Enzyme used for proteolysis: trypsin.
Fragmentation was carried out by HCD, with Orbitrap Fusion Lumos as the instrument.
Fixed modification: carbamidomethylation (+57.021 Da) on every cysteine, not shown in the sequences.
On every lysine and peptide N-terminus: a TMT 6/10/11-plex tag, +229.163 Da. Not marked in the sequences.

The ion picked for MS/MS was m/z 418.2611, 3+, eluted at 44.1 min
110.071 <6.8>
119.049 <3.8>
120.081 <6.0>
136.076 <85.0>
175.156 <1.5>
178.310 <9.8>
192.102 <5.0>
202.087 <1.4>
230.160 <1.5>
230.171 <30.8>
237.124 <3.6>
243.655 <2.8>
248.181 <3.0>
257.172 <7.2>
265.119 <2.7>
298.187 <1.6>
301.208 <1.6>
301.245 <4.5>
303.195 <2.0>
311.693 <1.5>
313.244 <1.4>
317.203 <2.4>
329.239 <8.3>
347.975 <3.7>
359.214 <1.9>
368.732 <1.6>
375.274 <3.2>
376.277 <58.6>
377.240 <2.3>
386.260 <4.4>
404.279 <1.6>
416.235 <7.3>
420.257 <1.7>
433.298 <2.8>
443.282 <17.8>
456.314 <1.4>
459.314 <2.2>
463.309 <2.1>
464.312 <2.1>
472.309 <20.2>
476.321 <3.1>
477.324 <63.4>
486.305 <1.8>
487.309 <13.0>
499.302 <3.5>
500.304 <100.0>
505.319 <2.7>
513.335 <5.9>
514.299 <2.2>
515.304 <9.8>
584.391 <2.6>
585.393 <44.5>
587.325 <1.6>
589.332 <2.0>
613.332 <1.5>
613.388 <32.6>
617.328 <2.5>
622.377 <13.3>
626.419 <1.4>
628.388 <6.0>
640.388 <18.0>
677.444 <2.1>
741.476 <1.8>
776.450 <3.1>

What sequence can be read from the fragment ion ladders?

The precursor at m/z 418.2611, charge 3+, has a neutral mass of 1251.761 Da.

Take water plus a proton (19.018) as the start and read the y series from the C-terminus:
y1 376.277: +357.259 = K(+229.16)
y2 477.324: +101.047 = T
y3 640.388: +163.064 = Y
Whole peptide (MH+) minus the last y ion: 612.38 = residues not identified by this step

Starting from a proton (1.007), the b series reads from the N-terminus:
b1 329.239: +328.232 = V with the terminal +229.16
b2 386.260: +57.021 = G
b3 443.282: +57.022 = G
b4 500.304: +57.022 = G
b5 613.388: +113.084 = L/I
b6 776.450: +163.062 = Y
From the last b ion up to MH+ less water: 458.31 = a mass that would fit K(+229.16) + T

The peptide VGGGIYTK is the match, with a theoretical mass of 1251.759 Da. These steps cannot tell L from I.

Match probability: 0.99
Annotation:
Imm-Y	136.076
y(2)-H2O++	230.160
intact tag	230.171
internal-YT-CO	237.124
internal-YT	265.119
a(1)	301.245
y(3)-H2O++	311.693
b(1)	329.239
y(1)	376.277
y(4)++	377.240
b(2)	386.260
b(3)	443.282
y(2)-H2O	459.314
a(4)	472.309
y(2)	477.324
b(4)	500.304
a(5)	585.393
b(5)	613.388
y(3)-H2O	622.377
y(3)	640.388
b(6)	776.450